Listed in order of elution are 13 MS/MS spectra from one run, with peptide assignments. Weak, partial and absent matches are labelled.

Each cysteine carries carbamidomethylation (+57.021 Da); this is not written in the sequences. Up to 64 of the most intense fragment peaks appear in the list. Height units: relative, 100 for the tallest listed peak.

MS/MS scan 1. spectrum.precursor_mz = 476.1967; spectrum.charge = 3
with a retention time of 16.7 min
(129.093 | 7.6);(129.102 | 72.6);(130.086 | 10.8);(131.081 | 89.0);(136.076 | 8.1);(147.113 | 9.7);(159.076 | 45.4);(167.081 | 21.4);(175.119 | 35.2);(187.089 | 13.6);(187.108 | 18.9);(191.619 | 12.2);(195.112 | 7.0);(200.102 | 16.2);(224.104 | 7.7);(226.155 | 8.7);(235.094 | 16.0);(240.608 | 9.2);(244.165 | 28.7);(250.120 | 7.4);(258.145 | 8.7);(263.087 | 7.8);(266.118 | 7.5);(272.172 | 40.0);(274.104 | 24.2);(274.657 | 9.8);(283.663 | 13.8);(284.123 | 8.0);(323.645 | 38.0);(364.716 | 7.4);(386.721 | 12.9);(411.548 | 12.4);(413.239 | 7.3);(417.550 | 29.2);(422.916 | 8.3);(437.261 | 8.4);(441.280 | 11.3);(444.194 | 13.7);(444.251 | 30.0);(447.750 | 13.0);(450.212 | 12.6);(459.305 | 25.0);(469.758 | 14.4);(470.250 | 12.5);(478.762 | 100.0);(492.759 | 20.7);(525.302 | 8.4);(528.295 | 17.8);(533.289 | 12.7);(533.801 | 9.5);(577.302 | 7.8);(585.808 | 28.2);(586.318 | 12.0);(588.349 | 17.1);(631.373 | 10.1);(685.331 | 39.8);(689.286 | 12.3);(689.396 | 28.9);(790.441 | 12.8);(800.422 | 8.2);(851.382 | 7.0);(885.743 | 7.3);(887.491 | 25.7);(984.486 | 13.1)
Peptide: unknown
Neutral mass: 1425.568 Da

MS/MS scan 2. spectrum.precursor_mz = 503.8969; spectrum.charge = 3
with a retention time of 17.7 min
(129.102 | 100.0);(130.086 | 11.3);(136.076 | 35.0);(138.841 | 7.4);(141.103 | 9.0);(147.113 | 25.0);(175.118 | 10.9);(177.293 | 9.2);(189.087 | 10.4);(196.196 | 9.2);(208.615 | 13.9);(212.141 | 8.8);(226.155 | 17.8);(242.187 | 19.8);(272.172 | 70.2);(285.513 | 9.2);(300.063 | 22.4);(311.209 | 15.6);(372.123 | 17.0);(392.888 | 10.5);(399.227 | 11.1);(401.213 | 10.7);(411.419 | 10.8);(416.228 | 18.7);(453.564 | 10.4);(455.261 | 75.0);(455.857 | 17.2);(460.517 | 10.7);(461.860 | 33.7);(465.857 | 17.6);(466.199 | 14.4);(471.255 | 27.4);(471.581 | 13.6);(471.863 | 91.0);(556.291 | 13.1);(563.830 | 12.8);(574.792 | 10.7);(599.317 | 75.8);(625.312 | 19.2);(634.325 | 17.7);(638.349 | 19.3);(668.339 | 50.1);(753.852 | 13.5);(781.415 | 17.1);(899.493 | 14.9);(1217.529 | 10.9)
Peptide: not identified
Neutral mass: 1508.669 Da

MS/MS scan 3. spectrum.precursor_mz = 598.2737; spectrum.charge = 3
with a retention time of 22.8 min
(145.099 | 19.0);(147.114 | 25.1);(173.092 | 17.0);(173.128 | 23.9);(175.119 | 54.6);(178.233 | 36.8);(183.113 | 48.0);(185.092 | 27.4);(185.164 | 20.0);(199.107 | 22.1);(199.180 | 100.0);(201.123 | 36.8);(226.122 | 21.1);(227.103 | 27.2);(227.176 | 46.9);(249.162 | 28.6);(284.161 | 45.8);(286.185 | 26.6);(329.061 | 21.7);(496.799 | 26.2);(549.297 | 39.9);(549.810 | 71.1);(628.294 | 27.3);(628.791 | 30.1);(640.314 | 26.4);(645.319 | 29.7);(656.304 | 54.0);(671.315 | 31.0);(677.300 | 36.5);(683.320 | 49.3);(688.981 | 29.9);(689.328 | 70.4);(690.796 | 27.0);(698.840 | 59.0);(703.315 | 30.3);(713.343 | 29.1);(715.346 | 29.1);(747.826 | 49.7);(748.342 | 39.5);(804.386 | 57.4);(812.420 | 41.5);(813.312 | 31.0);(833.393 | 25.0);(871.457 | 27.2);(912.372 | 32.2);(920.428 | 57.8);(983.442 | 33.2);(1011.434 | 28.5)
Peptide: no confident match
Neutral mass: 1791.799 Da

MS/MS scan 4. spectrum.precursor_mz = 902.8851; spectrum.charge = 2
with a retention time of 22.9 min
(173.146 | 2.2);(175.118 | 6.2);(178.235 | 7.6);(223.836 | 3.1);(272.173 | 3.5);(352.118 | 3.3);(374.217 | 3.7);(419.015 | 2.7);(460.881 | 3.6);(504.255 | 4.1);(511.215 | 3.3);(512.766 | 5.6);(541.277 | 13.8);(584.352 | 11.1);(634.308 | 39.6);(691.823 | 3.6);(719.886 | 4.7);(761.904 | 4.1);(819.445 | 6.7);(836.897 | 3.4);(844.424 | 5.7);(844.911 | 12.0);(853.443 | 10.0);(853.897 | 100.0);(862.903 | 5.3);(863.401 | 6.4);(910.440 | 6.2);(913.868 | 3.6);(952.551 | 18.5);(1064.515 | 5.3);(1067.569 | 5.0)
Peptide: none found
Neutral mass: 1803.756 Da

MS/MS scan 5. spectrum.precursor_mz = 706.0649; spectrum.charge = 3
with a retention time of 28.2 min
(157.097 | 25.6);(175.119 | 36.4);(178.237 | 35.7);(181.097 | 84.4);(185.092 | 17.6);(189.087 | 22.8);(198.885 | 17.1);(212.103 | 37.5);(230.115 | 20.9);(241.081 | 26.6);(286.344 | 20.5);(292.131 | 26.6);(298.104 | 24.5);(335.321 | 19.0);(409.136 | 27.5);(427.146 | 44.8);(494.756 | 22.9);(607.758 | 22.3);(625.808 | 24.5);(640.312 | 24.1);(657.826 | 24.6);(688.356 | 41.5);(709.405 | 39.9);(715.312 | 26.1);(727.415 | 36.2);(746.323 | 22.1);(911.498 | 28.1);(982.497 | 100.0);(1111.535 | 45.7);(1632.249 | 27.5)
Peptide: unknown
Neutral mass: 2115.173 Da

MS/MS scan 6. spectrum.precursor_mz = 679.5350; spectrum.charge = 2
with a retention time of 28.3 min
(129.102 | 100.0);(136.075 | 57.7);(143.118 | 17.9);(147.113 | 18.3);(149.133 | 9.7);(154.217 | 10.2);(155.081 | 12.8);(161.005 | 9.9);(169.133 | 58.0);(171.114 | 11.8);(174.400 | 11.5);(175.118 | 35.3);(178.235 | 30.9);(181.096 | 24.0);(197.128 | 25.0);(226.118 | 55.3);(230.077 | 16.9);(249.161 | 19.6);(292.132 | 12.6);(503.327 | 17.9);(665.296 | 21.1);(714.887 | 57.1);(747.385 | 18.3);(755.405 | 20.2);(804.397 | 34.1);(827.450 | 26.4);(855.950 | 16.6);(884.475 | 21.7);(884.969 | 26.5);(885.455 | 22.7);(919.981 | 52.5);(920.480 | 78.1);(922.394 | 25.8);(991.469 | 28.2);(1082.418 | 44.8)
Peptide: unidentified
Neutral mass: 1357.055 Da

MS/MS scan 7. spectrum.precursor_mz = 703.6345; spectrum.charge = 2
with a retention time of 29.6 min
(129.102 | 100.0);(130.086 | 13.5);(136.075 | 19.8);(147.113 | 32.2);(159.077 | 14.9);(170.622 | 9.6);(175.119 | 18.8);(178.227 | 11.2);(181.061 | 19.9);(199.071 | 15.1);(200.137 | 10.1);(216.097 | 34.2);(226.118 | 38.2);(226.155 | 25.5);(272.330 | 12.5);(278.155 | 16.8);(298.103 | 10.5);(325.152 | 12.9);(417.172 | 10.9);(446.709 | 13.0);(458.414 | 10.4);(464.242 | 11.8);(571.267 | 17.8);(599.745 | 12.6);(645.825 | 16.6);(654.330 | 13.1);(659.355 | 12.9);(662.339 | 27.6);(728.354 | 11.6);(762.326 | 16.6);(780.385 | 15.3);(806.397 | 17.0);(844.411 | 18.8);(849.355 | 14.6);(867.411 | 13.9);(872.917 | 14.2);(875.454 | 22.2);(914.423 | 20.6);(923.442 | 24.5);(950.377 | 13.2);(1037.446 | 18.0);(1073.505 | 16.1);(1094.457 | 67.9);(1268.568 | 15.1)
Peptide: not identified
Neutral mass: 1405.254 Da

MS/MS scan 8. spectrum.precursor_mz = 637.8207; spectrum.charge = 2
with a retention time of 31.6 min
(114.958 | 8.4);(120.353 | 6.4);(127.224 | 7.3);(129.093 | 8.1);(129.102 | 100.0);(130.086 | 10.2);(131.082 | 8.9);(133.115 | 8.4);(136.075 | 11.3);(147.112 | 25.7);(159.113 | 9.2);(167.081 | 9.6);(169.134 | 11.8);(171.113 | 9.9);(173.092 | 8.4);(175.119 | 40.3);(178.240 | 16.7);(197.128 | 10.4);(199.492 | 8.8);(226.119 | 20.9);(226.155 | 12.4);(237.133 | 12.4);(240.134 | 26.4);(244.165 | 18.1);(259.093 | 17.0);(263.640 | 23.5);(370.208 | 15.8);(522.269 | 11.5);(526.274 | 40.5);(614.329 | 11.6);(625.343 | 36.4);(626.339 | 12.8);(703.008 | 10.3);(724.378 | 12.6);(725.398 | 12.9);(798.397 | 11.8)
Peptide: no peptide assigned
Neutral mass: 1273.627 Da

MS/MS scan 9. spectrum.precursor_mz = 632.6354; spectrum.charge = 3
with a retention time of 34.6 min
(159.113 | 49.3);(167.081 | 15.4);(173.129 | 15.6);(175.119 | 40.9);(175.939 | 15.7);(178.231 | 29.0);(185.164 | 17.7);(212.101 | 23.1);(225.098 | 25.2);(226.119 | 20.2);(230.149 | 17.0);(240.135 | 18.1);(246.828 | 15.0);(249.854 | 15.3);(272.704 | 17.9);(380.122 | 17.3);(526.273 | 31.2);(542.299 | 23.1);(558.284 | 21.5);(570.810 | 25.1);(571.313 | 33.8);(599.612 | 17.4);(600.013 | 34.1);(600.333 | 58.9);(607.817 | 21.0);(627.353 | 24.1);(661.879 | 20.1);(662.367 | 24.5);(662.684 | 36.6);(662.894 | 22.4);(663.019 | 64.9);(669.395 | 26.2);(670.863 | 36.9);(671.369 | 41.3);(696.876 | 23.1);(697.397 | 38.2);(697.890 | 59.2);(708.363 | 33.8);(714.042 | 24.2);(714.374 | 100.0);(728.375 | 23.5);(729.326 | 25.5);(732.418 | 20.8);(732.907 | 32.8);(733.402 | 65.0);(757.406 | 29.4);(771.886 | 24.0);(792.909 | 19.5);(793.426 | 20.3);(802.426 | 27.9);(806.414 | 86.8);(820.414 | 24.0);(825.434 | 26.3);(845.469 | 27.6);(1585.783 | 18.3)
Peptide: SVS[Phospho]SDSLGPPRPVSTSSR - 60%; alternatively S[Phospho]VSSDSLGPPRPVSTSSR - 20%; alternatively SVSS[Phospho]DSLGPPRPVSTSSR - 10%
Organism: Mus musculus
Neutral mass: 1894.884 Da
Identified fragments (top candidate): y16-H3PO4^2+ = 806.414; a2 = 159.113; y13^2+ 13C = 671.369; y1 = 175.119; y13^2+ = 670.863; y11^2+ 13C = 571.313; y11^2+ = 570.810; y12^2+ = 627.353; y15^2+ = 771.886; y14^2+ = 728.375; y10^2+ = 542.299

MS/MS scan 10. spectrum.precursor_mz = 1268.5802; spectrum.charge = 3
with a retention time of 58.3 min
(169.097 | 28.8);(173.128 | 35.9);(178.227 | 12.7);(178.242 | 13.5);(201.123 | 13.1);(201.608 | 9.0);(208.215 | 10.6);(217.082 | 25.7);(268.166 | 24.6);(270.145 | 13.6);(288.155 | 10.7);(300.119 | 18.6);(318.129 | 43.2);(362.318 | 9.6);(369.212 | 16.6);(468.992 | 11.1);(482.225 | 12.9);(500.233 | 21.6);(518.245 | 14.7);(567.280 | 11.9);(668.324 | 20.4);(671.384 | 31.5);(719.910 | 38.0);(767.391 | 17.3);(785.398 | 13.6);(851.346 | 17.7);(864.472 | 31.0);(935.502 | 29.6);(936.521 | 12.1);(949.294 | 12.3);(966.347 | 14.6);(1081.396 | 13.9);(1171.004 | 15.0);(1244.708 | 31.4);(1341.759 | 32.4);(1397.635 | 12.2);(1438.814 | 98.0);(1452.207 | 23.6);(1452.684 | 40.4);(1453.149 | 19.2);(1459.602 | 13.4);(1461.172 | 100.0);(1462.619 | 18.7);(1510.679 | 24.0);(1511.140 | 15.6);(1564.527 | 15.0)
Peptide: TVSETPAVPPVS[Phospho]EDEDDDDDATPPPVIAPRPEHTK - 60%; alternatively TVSETPAVPPVSEDEDDDDDAT[Phospho]PPPVIAPRPEHTK - 30%
Organism: Mus musculus
Neutral mass: 3802.719 Da
Identified fragments (top candidate): y27-H3PO4^2+ = 1461.172; y13 = 1438.814; SET internal = 318.129; y13^2+ = 719.910; a2 = 173.128; y12 = 1341.759; y12^2+ = 671.384; y11 = 1244.708; y7 = 864.472; y8 = 935.502; PA internal = 169.097; SE internal = 217.082; PAV internal = 268.166; b5-H2O = 500.233; b7-H2O = 668.324; SET-H2O internal = 300.119; b8-H2O = 767.391; TPAV internal = 369.212; b5 = 518.245; b3-H2O = 270.145; b8 = 785.398; b2 = 201.123; b3 = 288.155

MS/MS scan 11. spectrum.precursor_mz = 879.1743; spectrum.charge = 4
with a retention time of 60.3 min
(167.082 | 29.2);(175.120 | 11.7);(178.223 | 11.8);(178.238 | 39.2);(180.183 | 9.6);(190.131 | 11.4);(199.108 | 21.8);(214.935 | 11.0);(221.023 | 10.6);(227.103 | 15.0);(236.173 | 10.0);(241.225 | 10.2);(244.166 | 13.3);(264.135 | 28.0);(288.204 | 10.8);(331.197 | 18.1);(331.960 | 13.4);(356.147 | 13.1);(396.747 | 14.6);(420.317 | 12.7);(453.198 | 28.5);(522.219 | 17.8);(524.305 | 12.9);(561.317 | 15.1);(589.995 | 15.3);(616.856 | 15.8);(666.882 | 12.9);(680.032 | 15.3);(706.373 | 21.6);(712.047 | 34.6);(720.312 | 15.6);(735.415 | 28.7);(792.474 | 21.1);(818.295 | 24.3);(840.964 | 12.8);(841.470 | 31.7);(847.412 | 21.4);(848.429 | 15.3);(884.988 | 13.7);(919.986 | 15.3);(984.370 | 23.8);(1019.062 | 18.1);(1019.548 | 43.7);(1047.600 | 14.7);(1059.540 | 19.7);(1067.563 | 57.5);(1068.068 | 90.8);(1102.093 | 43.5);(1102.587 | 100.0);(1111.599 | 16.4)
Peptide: no confident match
Neutral mass: 3512.668 Da

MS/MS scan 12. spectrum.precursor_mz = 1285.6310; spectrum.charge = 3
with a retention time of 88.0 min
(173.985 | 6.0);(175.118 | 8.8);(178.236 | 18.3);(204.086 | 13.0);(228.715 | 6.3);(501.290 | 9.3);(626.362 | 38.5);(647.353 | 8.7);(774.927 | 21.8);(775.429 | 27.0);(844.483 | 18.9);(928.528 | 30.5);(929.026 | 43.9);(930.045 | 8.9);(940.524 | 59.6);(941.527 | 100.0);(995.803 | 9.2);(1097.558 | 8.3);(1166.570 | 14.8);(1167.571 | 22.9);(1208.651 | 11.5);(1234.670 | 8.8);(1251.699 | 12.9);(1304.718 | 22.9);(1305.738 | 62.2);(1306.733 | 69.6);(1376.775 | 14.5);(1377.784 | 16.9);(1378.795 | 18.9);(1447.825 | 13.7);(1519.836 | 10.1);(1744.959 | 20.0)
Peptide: no reliable match
Neutral mass: 3853.871 Da

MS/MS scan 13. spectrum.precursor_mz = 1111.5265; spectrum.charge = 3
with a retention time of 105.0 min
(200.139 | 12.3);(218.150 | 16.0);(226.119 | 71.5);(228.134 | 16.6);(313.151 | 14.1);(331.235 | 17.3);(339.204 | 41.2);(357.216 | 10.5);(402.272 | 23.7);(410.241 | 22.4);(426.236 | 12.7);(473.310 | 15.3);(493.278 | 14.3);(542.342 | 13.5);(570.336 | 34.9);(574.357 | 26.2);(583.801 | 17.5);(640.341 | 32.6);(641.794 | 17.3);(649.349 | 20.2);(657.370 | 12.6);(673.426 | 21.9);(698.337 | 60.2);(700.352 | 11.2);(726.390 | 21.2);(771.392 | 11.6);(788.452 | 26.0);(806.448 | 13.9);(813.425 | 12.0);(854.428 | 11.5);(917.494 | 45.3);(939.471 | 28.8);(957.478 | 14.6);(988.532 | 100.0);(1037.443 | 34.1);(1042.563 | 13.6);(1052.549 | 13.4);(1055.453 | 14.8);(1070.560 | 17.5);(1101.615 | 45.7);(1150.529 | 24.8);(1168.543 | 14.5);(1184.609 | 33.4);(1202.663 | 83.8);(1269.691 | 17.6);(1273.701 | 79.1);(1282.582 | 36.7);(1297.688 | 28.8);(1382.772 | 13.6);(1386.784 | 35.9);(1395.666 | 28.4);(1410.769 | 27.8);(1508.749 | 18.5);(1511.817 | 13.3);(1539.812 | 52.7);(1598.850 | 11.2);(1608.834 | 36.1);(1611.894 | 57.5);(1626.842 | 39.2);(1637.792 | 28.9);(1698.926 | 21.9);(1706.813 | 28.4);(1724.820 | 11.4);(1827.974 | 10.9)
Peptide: unidentified
Neutral mass: 3331.558 Da

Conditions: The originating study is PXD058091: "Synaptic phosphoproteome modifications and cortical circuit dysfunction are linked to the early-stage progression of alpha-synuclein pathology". The sample was sourced from Mus musculus. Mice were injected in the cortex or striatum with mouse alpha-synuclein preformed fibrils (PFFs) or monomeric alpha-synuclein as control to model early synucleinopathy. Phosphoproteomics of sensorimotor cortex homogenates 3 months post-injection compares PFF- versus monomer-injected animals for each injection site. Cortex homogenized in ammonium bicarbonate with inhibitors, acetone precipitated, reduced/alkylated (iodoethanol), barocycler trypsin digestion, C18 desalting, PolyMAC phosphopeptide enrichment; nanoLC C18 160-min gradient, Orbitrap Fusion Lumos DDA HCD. Sample conditions: strain: C57; material: sensorimotor cortex homogenate; treatment: alpha-synuclein preformed fibrils; time: 3 months post-injection; extract: phosphopeptide enrichment (PolyMAC). Proteolysis: trypsin. Acquisition: HCD on Orbitrap Fusion Lumos.